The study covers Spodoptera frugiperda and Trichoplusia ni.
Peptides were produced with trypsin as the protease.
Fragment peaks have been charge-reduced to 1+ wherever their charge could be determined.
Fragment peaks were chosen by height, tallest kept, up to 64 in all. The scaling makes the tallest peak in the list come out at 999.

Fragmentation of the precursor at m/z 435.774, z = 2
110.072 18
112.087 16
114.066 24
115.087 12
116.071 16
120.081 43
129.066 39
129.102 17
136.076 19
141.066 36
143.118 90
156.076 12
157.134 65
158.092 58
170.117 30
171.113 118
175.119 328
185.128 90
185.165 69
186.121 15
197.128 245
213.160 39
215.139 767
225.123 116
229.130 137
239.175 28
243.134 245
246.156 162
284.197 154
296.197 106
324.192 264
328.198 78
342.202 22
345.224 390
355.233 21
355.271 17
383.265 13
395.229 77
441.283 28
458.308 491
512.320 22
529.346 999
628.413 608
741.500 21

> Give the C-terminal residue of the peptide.
It is arginine (R).

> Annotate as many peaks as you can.
175.119 y(1) +R
246.156 y(2) +A
345.224 y(3) +V
458.308 y(4) +L
529.346 y(5) +A
628.413 y(6) +V
741.500 y(7) +L
243.134 b(2) +EL
342.202 b(3) +V
158.092 y(1)-17
229.130 y(2)-17
328.198 y(3)-17
441.283 y(4)-17
512.320 y(5)-17
225.123 b(2)-18
324.192 b(3)-18
395.229 b(4)-18
215.139 a(2)
143.118 internal VA-28
157.134 internal AL-28
171.113 internal VA
185.128 internal AL
185.165 internal LV-28
213.160 internal LV
284.197 internal LVA
355.233 internal ALVA
383.265 internal VALV
112.087 R-17 immonium

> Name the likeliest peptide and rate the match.
ELVALVAR
ID confidence: 0.99

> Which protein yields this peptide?
Uncharacterized protein LOC118265177 (LOC118265177, A0A9R0E6A1, Spodoptera frugiperda), residues 335 to 342.